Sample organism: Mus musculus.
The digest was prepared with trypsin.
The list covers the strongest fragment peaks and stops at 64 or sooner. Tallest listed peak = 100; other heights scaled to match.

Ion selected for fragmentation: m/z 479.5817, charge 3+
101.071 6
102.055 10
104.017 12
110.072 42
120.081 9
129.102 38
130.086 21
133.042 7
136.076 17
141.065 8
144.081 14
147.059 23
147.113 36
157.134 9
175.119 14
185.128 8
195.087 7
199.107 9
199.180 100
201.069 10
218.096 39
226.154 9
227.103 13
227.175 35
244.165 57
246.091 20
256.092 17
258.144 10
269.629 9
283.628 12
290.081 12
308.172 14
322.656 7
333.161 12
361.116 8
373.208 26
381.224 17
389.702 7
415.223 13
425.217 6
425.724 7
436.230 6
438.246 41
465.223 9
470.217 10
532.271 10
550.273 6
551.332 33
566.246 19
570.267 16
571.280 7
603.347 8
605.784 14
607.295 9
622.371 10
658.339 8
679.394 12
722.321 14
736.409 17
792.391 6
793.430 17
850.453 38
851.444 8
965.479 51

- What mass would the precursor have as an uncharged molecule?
  The value is 1435.723 Da, the product of (m/z − 1.00728) and 3.

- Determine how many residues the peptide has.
  Residue count: 15.

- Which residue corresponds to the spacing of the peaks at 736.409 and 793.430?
  Here the gap is 57.021, a match for glycine (G) with its residue mass of 57.021.

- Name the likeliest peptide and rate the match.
  IIAC[Propionamide]DGGGGALGHPK 0.90

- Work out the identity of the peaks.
  immonium H (110.072), y1-H2O (129.102), y1-NH3 (130.086), y1 (147.113), internal IA-CO (157.134), internal IA (185.128), internal GH (195.087), a2 (199.180), internal AC[Propionamide]-CO (218.096), y2-H2O (226.154), b2 (227.175), y2 (244.165), internal AC[Propionamide] (246.091), internal C[Propionamide]D (290.081), internal LGH (308.172), internal AC[Propionamide]D (361.116), y3 (381.224), y4 (438.246), y5 (551.332), y12^2+ (570.267), y13^2+ (605.784), y6 (622.371), y7 (679.394), y8 (736.409), y9 (793.430), y10 (850.453), y11 (965.479)

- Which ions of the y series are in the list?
  y1, y2, y3, y4, y5, y6, y7, y8, y9, y10, y11, y12 and y13.

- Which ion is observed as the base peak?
  The peak at m/z 199.180 belongs to a2, i.e. the first 2 residues (II), charge 1+, minus CO.